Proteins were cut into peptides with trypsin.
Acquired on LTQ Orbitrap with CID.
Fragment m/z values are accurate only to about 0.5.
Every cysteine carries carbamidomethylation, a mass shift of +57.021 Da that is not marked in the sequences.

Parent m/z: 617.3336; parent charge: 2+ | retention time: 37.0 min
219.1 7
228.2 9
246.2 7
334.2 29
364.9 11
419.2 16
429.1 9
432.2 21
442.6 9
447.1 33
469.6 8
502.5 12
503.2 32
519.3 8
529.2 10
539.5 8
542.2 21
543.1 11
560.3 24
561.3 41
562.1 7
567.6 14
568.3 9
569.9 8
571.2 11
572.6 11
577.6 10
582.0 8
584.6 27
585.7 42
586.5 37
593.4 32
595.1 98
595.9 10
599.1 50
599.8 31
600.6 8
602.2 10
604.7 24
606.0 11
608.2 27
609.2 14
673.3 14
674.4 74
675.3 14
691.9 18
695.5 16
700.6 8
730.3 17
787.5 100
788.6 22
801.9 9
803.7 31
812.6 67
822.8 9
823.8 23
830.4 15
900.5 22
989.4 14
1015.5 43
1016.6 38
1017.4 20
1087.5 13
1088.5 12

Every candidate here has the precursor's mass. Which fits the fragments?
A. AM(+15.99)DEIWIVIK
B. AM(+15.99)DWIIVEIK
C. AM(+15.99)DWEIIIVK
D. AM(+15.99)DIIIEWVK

The answer is D, AM(+15.99)DIIIEWVK. Number of matched b and y ions: 6 for A, 6 for B, 8 for C and 15 for D.

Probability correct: 0.99
Ion assignments:
- 246.2: y2
- 432.2: y3
- 561.3: y4
- 674.4: y5
- 787.5: y6
- 900.5: y7
- 1015.5: y8
- 582.0: y9++
- 219.1: b2
- 334.2: b3
- 447.1: b4
- 560.3: b5
- 673.3: b6
- 1087.5: b9
- 228.2: y2-H2O
- 429.1: b4-H2O
- 542.2: b5-H2O
- 419.2: a4
- 608.2: prec-H2O++
- 562.1: y4 isotope
- 675.3: y5 isotope
- 788.6: y6 isotope